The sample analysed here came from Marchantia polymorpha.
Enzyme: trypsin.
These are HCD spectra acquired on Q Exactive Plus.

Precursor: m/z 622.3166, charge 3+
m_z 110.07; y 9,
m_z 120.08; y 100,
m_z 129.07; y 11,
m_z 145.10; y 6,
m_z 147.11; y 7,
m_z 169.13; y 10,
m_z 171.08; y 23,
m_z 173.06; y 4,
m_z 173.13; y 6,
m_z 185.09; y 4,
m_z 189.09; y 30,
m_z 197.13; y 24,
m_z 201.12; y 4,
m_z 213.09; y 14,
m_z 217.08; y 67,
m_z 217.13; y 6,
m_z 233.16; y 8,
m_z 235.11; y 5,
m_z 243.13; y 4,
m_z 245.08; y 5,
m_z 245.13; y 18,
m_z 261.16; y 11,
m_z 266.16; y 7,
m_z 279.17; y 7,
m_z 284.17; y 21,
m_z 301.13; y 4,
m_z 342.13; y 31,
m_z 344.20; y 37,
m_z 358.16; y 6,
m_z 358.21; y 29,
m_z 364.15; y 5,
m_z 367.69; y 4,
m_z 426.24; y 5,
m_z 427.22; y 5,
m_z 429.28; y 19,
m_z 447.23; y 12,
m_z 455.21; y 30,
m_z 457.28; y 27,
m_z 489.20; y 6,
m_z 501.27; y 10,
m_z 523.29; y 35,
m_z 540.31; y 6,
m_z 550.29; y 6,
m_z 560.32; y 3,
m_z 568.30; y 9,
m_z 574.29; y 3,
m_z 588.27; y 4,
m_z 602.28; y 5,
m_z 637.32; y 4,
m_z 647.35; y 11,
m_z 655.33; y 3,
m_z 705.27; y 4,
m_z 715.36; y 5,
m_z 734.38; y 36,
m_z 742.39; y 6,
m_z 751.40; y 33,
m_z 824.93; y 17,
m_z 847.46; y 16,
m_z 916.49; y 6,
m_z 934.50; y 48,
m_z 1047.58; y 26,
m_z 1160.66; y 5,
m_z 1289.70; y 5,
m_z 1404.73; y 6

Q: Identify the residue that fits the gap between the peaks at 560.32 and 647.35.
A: The difference is 87.03, which corresponds to serine (S), residue mass 87.03.

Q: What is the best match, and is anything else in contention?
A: TDFPDELLSLSSLYHK
Probability correct: 0.99

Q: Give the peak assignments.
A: 110.07 -> H immonium, 120.08 -> F immonium, 147.11 -> y1, 173.13 -> int(LS-CO), 185.09 -> int(PD-CO), 189.09 -> a2, 201.12 -> int(LS), 213.09 -> int(PD), 217.08 -> b2, 217.13 -> int(FP-CO), 243.13 -> int(EL), 245.08 -> int(DE), 245.13 -> int(FP), 266.16 -> y2-H2O, 284.17 -> y2, 301.13 -> int(YH), 342.13 -> int(PDE), 358.16 -> int(DEL), 364.15 -> b3, 367.69 -> y6^2, 447.23 -> y3, 455.21 -> int(PDEL), 489.20 -> int(FPDE), 501.27 -> y13^3, 550.29 -> y14^3, 560.32 -> y4, 568.30 -> int(PDELL), 647.35 -> y5, 655.33 -> int(PDELLS), 705.27 -> b6, 734.38 -> y6, 742.39 -> y13-H2O^2, 751.40 -> y13^2, 824.93 -> y14^2, 847.46 -> y7, 916.49 -> y8-H2O, 934.50 -> y8, 1047.58 -> y9, 1160.66 -> y10, 1289.70 -> y11, 1404.73 -> y12